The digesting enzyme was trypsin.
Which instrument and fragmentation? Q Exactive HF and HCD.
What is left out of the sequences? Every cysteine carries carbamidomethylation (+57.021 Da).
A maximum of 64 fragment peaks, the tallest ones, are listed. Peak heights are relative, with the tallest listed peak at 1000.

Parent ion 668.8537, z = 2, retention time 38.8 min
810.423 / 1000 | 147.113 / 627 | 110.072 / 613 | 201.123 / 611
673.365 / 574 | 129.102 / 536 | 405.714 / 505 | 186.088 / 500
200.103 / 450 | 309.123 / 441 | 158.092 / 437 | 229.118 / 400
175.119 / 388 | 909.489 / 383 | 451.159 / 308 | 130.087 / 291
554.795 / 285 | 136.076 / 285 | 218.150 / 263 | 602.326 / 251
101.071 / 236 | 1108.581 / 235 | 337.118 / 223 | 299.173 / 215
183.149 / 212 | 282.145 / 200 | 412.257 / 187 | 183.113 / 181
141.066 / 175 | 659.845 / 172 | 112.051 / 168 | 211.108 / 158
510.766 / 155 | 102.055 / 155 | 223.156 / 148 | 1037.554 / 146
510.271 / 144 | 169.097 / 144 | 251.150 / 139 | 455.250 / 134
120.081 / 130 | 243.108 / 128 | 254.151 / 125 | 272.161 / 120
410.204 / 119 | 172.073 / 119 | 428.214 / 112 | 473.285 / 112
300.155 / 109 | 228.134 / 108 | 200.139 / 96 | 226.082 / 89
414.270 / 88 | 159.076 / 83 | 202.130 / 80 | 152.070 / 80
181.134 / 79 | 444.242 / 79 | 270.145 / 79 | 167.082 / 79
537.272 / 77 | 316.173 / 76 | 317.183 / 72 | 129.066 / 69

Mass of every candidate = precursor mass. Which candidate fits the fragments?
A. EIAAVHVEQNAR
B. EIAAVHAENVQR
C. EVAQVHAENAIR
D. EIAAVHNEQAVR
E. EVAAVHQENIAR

C
b and y ions matched: 1 for A, 1 for B, 14 for C, 3 for D and 8 for E.

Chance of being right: 0.99
What each peak is:
ion	m/z
y7	810.423
imm H	110.072
a2	201.123
y6	673.365
y7^2	405.714
internal NA	186.088
internal AQ	200.103
y1-NH3	158.092
b2	229.118
y1	175.119
y8	909.489
y10^2	554.795
y5	602.326
imm Q	101.071
y10	1108.581
internal VAQ	299.173
b3-H2O	282.145
precursor-H2O^2	659.845
b2-H2O	211.108
y9-NH3^2	510.766
a1	102.055
y9	1037.554
y9-H2O^2	510.271
y8^2	455.250
a3	272.161
b4-H2O	410.204
b4	428.214
y4	473.285
b3	300.155
internal QV	228.134
internal QV-CO	200.139